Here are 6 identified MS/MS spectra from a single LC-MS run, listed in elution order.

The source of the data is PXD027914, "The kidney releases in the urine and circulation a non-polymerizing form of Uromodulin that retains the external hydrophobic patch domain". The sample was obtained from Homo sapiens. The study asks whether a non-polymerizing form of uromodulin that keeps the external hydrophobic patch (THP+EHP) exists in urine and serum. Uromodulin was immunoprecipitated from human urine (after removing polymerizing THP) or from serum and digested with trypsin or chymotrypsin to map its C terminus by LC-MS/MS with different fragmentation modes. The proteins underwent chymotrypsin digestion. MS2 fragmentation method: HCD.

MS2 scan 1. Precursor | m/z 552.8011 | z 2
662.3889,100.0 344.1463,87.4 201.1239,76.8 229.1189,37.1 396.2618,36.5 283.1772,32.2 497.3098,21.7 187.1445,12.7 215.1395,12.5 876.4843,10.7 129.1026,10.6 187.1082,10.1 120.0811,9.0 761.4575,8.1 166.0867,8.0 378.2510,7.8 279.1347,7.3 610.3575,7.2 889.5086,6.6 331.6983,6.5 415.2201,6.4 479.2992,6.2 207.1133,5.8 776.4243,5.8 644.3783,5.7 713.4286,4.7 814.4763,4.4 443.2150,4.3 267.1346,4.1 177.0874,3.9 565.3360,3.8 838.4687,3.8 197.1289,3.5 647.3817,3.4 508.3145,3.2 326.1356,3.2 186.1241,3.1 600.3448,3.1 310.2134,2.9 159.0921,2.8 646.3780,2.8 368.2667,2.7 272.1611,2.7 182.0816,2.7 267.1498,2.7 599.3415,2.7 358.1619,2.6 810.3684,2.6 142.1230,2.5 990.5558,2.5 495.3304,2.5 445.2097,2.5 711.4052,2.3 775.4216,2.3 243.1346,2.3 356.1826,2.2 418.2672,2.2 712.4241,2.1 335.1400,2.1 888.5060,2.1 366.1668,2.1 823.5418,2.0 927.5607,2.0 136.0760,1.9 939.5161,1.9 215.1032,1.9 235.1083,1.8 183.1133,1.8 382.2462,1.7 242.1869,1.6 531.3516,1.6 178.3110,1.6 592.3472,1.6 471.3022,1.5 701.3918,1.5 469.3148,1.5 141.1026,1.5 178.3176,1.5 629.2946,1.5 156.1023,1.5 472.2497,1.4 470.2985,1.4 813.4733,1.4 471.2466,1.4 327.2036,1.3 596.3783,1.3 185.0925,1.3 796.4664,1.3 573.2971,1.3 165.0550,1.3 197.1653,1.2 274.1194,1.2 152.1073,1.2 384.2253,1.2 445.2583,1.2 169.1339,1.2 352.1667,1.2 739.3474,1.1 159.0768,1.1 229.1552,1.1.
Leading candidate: DIDVPGKITF
Confidence: almost certain, 98%
Runners-up: none in contention
PTMs: none | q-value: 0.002 | From protein: Omega-amidase NIT2 (NIT2, Q9NQR4)
Ion assignments: 166.0867 y1, 267.1346 y2, 508.3145 y4, 565.3360 y5, 662.3889 y6, 331.6983 y6++, 761.4575 y7, 876.4843 y8, 229.1189 b2, 344.1463 b3, 443.2150 b4, 838.4687 b8, 939.5161 b9, 644.3783 y6-H2O, 326.1356 b3-H2O, 201.1239 a2, 415.2201 a4, 169.1339 int. VP-CO, 186.1241 int. GK, 187.1082 int. DV-CO, 187.1445 int. IT-CO, 197.1289 int. VP, 215.1032 int. DV, 215.1395 int. IT, 242.1869 int. KI, 283.1772 int. PGK, 382.2462 int. VPGK, 396.2618 int. PGKI, 497.3098 int. PGKIT, 120.0811 immonium F

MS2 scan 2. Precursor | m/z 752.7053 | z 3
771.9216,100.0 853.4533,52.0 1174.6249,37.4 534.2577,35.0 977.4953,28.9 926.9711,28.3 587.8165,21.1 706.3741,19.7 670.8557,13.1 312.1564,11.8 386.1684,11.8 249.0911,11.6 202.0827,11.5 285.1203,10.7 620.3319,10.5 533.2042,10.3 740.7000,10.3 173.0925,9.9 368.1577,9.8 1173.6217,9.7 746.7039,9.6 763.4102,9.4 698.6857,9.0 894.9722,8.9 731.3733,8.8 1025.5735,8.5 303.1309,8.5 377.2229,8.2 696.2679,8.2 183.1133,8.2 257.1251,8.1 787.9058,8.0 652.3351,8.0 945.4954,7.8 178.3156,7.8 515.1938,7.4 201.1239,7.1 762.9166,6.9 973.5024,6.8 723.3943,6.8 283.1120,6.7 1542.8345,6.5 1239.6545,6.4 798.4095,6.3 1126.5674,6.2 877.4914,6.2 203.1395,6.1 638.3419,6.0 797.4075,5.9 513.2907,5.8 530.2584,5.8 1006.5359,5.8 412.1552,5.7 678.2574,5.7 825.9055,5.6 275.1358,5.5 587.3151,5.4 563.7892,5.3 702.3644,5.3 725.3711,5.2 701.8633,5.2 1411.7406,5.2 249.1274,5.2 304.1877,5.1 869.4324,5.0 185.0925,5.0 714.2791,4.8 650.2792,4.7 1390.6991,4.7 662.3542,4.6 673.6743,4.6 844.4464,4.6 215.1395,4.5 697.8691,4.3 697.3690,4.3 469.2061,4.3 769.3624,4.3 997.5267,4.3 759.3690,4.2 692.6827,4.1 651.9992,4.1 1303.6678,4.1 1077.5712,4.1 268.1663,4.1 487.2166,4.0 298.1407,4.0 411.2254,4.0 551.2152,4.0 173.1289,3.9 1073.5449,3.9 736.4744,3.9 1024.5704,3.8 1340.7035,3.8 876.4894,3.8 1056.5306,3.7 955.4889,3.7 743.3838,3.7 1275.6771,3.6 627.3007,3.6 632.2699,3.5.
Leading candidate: SGGTTM[+15.9949]YPGIADRMQKEITAL
Confidence: almost certain, 99%
Runners-up: none in contention
PTMs: oxidation on M6 | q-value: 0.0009
Ion assignments: 203.1395 y2, 304.1877 y3, 1275.6771 y11, 638.3419 y11++, 723.3943 y13++, 1542.8345 y14, 771.9216 y14++, 853.4533 y15++, 926.9711 y16++, 977.4953 y17++, 1056.5306 y19++, 202.0827 b3, 303.1309 b4, 551.2152 b6, 714.2791 b7, 762.9166 y14-H2O++, 763.4102 y14-NH3++, 844.4464 y15-H2O++, 894.9722 y16-CH4SO++, 945.4954 y17-CH4SO++, 285.1203 b4-H2O, 386.1684 b5-H2O, 487.2166 b6-CH4SO, 533.2042 b6-H2O, 650.2792 b7-CH4SO, 696.2679 b7-H2O, 275.1358 a4, 731.3733 precursor-CH4SO+++, 746.7039 precursor-H2O+++, 268.1663 int. PGI, 412.1552 int. TM[+15.9949]Y

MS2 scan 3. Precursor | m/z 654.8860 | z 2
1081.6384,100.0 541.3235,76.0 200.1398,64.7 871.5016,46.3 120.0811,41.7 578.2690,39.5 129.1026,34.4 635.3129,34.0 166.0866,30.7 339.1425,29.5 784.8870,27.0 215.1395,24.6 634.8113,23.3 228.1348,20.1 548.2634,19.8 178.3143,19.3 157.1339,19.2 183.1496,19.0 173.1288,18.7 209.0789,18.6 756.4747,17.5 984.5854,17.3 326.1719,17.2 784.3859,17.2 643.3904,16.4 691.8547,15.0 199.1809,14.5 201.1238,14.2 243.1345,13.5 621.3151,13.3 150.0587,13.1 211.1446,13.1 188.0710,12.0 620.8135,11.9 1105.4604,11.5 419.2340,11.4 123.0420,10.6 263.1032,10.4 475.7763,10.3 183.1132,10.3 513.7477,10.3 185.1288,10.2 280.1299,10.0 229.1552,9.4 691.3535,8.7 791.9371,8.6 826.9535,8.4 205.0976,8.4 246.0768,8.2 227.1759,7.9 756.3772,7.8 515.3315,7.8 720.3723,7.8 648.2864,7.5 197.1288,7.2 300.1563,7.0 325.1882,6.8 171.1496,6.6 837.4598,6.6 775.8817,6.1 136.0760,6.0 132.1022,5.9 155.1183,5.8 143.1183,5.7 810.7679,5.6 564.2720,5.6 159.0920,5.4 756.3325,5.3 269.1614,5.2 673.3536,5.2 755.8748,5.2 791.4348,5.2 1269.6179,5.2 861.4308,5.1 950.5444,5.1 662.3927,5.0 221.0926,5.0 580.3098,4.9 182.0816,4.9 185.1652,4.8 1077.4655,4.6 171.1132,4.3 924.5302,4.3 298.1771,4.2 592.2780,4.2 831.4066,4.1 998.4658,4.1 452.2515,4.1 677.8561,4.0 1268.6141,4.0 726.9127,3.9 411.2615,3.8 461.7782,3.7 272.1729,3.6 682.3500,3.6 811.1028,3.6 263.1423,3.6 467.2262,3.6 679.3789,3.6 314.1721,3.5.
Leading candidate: NLPLDIQNRIL
Confidence: almost certain, 98%
Runners-up: none in contention
PTMs: none | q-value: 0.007 | From protein: TOM1-like protein 1 (TOM1L1, O75674)
Ion assignments: 132.1022 y1, 515.3315 y4, 643.3904 y5, 756.4747 y6, 871.5016 y7, 984.5854 y8, 1081.6384 y9, 541.3235 y9++, 228.1348 b2, 325.1882 b3, 227.1759 y2-H2O, 200.1398 a2, 326.1719 int. PLD

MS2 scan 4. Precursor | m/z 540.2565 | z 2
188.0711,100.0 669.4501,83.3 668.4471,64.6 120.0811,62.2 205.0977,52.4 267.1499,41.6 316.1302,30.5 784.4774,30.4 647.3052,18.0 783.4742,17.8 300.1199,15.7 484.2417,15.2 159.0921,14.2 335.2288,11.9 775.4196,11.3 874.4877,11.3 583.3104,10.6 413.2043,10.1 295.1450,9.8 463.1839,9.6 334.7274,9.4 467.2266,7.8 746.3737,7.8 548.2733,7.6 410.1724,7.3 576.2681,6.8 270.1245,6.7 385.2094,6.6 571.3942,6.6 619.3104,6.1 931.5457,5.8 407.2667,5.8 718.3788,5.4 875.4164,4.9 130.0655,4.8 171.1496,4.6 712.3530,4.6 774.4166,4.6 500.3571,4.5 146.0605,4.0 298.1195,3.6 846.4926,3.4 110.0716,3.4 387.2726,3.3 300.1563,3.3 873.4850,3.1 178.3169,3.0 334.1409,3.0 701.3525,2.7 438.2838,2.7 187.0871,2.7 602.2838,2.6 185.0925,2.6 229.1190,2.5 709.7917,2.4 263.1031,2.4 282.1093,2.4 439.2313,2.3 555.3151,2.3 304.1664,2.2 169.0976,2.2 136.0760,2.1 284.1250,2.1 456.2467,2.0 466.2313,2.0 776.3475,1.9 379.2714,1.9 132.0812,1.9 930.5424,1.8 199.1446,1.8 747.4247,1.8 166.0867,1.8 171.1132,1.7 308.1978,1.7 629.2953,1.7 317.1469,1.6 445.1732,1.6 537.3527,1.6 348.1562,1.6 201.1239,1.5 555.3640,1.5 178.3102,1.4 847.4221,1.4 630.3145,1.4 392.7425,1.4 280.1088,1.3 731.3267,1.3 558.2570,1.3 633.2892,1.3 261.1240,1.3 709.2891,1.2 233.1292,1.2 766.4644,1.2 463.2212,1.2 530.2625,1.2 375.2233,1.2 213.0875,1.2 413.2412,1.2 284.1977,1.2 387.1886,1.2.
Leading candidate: YPSDIAVEW
Confidence: almost certain, 98%
Runners-up: none in contention
PTMs: none | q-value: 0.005
Ion assignments: 205.0977 y1, 334.1409 y2, 261.1240 b2, 348.1562 b3, 463.1839 b4, 576.2681 b5, 647.3052 b6, 746.3737 b7, 875.4164 b8, 187.0871 y1-H2O, 316.1302 y2-H2O, 445.1732 b4-H2O, 558.2570 b5-H2O, 629.2953 b6-H2O, 233.1292 a2, 548.2733 a5, 619.3104 a6, 718.3788 a7, 847.4221 a8, 136.0760 immonium Y, 159.0921 immonium W
Probably co-isolated: FFDPAIRVL/2 at m/z 539.31, with 295.1450 b2, 387.2726 y3, 410.1724 b3, 500.3571 y4, 571.3942 y5, 668.4471 y6, 783.4742 y7, 930.5424 y8

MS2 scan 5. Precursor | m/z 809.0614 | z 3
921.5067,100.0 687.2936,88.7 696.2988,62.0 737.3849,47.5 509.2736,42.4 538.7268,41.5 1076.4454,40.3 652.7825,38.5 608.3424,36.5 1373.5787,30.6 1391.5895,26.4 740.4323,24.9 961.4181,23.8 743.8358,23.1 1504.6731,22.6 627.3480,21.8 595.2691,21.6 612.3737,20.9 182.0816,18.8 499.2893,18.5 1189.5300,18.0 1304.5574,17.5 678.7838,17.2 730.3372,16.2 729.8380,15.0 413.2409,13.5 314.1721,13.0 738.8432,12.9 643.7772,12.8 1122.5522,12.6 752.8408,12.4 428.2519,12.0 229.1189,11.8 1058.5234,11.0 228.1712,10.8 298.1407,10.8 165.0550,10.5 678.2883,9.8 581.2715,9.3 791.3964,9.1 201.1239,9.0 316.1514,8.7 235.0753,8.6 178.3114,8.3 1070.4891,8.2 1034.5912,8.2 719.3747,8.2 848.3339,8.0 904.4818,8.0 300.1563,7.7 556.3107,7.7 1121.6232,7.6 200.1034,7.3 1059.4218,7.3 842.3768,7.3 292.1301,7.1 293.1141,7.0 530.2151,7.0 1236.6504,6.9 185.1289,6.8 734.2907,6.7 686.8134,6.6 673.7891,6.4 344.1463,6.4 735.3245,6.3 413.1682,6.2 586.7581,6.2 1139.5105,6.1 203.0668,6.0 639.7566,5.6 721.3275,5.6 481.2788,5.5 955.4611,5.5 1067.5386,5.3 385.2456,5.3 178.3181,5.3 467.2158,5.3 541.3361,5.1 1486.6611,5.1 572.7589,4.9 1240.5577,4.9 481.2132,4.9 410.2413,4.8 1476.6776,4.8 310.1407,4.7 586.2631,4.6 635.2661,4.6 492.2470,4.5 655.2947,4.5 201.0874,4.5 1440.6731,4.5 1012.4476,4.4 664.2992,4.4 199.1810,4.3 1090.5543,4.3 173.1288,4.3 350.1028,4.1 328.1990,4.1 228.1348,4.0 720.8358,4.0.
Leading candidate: SM[+15.9949]DNNRNLDLDSIIAEVKAQY
Confidence: almost certain, 99%
Runners-up: none in contention
PTMs: oxidation on M2 | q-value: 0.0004
Ion assignments: 182.0816 y1, 310.1407 y2, 509.2736 y4, 608.3424 y5, 737.3849 y6, 921.5067 y8, 1034.5912 y9, 1121.6232 y10, 1236.6504 y11, 235.0753 b2, 350.1028 b3, 734.2907 b6, 848.3339 b7, 961.4181 b8, 481.2132 b8++, 1076.4454 b9, 538.7268 b9++, 1189.5300 b10, 595.2691 b10++, 1304.5574 b11, 652.7825 b11++, 1391.5895 b12, 696.2988 b12++, 1504.6731 b13, 752.8408 b13++, 1058.5234 b19++, 1122.5522 b20++, 292.1301 y2-H2O, 293.1141 y2-NH3, 492.2470 y4-NH3, 719.3747 y6-H2O, 791.3964 y7-NH3, 904.4818 y8-NH3, 1012.4476 b9-CH4SO, 1059.4218 b9-NH3, 530.2151 b9-NH3++, 586.2631 b10-H2O++, 586.7581 b10-NH3++, 1240.5577 b11-CH4SO, 643.7772 b11-H2O++, 1373.5787 b12-H2O, 687.2936 b12-H2O++, 1440.6731 b13-CH4SO, 1486.6611 b13-H2O, 743.8358 b13-H2O++, 1476.6776 a13, 173.1288 int. SI-CO, 185.1289 int. IA, 200.1034 int. AQ, 201.0874 int. AE, 201.1239 int. SI, 203.0668 int. DS, 228.1348 int. NL, 228.1712 int. VK, 229.1189 int. LD, 298.1407 int. LDS-H2O, 300.1563 int. AEV, 314.1721 int. IAE, 316.1514 int. LDS, 328.1990 int. KAQ, 344.1463 int. DLD, 385.2456 int. SIIA, 413.2409 int. IAEV, 428.2519 int. AEVK

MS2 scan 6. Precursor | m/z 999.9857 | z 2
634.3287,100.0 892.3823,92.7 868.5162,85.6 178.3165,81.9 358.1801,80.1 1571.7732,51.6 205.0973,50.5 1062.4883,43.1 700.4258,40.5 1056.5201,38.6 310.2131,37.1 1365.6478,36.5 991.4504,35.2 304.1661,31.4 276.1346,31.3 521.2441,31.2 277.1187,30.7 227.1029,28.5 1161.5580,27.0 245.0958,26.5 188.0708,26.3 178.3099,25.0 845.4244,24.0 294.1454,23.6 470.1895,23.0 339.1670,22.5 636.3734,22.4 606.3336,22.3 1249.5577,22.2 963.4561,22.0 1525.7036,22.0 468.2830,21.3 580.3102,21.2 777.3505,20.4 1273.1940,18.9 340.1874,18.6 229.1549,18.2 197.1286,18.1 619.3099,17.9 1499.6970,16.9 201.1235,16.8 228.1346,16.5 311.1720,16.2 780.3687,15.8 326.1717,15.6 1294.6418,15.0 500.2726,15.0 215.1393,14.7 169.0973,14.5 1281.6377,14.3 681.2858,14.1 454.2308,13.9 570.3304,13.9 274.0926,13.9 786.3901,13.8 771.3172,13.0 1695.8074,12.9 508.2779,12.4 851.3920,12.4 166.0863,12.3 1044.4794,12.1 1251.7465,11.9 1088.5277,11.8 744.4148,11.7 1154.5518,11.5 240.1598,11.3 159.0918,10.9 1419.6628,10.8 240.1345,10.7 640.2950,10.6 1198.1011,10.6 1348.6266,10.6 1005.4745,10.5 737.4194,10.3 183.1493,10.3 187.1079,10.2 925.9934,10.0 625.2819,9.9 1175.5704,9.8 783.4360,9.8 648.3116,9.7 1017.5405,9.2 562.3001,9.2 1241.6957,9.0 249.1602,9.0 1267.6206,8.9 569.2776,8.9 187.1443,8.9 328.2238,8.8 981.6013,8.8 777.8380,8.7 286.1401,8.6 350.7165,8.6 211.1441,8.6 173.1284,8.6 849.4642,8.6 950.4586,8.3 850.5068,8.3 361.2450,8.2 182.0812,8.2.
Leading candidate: IYPM[+15.9949]LPGGPGGPGAEDVAVW
Confidence: highly likely, 90%
Runners-up: none in contention
PTMs: oxidation on M4 | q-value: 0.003 | From protein: Multiple epidermal growth factor-like domains protein 8 (MEGF8, Q7Z7M0)
Ion assignments: 205.0973 y1, 304.1661 y2, 1154.5518 y12, 1365.6478 y15, 521.2441 b4, 634.3287 b5, 845.4244 b8, 1056.5201 b11, 1281.6377 b14, 1525.7036 b16, 1695.8074 b18, 570.3304 b5-CH4SO, 249.1602 a2, 606.3336 a5, 159.0918 immonium W